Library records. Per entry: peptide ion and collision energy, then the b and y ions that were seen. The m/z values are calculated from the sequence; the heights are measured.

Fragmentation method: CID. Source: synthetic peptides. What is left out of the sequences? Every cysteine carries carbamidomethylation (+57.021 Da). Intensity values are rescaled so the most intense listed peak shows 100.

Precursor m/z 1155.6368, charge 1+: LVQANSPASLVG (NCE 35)
543.314	13	y6
613.330	3	b6
630.346	4	y7
744.389	2	y8
781.420	3	b8
815.426	3	y9
868.452	9	b9
943.484	10	y10
981.536	42	b10
1080.605	100	b11

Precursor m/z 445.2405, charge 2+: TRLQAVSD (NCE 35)
134.045	4	y1
221.077	67	y2
258.156	3	b2
320.145	5	y3
335.206	9	b6^2
371.240	6	b3
378.722	33	b7^2
391.182	9	y4
499.299	12	b4
570.336	10	b5
632.325	4	y6
669.404	100	b6
756.436	13	b7

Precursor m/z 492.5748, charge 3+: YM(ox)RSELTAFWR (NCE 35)
175.119	2	y1
254.637	6	y3^2
277.623	1	b4^2
290.156	6	y4^2
311.106	2	b2
340.679	19	y5^2
342.145	12	b5^2
361.198	28	y2
397.221	10	y6^2
398.687	45	b6^2
449.210	33	b7^2
461.743	8	y7^2
467.207	8	b3
484.729	23	b8^2
508.267	100	y3
554.239	1	b4
558.263	8	b9^2
579.304	78	y4
583.309	8	y9^2
651.303	1	b10^2
656.827	8	y10^2
680.352	53	y5
683.282	20	b5
793.436	6	y6
796.366	23	b6
897.413	5	b7
968.451	5	b8

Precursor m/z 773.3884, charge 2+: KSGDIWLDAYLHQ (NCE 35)
284.135	25	y2
344.177	1	b6^2
373.677	13	y6^2
388.183	18	b4
397.219	10	y3
458.232	1	b8^2
493.751	1	b9^2
501.267	19	b5
523.259	1	y8^2
560.283	15	y4
575.282	6	b10^2
579.801	3	y9^2
631.320	65	y5
637.314	10	y10^2
665.825	3	y11^2
687.346	25	b6
700.354	87	b12^2
709.341	35	y12^2
746.347	56	y6
800.430	21	b7
859.431	34	y7
915.457	60	b8
986.494	22	b9
1045.510	62	y8
1149.557	29	b10
1158.594	34	y9
1262.642	100	b11
1273.621	3	y10
1330.643	10	y11
1399.700	25	b12
1417.675	26	y12

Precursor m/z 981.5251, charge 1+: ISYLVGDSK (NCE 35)
349.172	9	y3
364.187	46	b3
406.193	79	y4
477.271	31	b4
505.262	89	y5
576.339	49	b5
618.346	64	y6
633.361	8	b6
748.388	58	b7
781.409	100	y7
835.420	28	b8
868.441	19	y8

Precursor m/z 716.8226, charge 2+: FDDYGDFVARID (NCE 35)
247.129	17	y2
263.103	3	b2
378.130	8	b3
403.230	12	y3
446.730	1	y8^2
474.267	28	y4
528.261	5	y9^2
541.193	7	b4
573.336	18	y5
585.775	95	y10^2
593.762	26	b10^2
598.214	4	b5
643.288	6	y11^2
650.304	100	b11^2
835.431	8	y7
860.310	9	b7
892.452	23	y8
959.378	13	b8
1030.415	6	b9
1055.516	7	y9
1170.543	10	y10
1186.516	13	b10

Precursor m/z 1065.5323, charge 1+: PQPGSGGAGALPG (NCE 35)
652.305	5	b8
709.326	2	b9
780.363	12	b10
840.421	56	y11
893.448	100	b11
990.500	14	b12

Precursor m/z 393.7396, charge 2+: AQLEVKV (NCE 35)
118.086	4	y1
200.103	43	b2
246.181	8	y2
294.192	1	y5^2
313.187	13	b3
335.200	13	b6^2
345.250	13	y3
358.221	7	y6^2
442.230	8	b4
474.292	22	y4
541.298	19	b5
587.376	100	y5
669.393	16	b6

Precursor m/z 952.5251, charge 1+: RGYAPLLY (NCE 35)
295.165	3	y2
377.193	6	b3
448.230	17	b4
505.302	16	y4
545.283	4	b5
576.339	3	y5
658.367	25	b6
771.451	100	b7

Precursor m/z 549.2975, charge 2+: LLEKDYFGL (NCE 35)
189.123	9	y2
227.175	33	b2
242.660	2	b4^2
336.192	9	y3
356.218	9	b3
371.692	3	y6^2
381.705	2	b6^2
436.213	17	y7^2
455.239	5	b7^2
483.750	20	b8^2
484.313	11	b4
492.755	27	y8^2
499.255	12	y4
599.340	8	b5
614.282	9	y5
742.377	22	y6
762.403	16	b6
871.420	100	y7
909.472	34	b7
966.493	20	b8
984.504	17	y8

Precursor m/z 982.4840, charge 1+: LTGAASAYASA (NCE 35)
343.198	2	b4
411.187	4	y4
482.225	1	y5
501.267	10	b6
569.257	15	y6
572.304	15	b7
640.294	6	y7
711.331	12	y8
735.367	48	b8
768.352	15	y9
806.404	100	b9
869.400	2	y10
893.436	60	b10

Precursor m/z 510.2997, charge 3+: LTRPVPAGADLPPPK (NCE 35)
219.639	2	y4^2
244.166	5	y2
276.181	2	y5^2
284.184	1	b5^2
332.711	14	b6^2
333.695	6	y6^2
341.218	11	y3
368.229	31	b7^2
369.213	5	y7^2
371.240	2	b3
396.740	21	b8^2
397.724	15	y8^2
432.259	60	b9^2
433.243	4	y9^2
438.271	100	y4
468.293	3	b4
481.769	39	y10^2
489.772	42	b10^2
546.314	91	b11^2
551.355	14	y5
567.361	26	b5
579.830	3	y12^2
594.840	15	b12^2
643.367	9	b13^2
657.880	4	y13^2
664.414	1	b6
666.382	37	y6
691.893	8	b14^2
708.404	1	y14^2
735.451	17	b7
737.419	7	y7
792.473	9	b8
794.441	24	y8
863.510	2	b9
865.478	6	y9
978.537	8	b10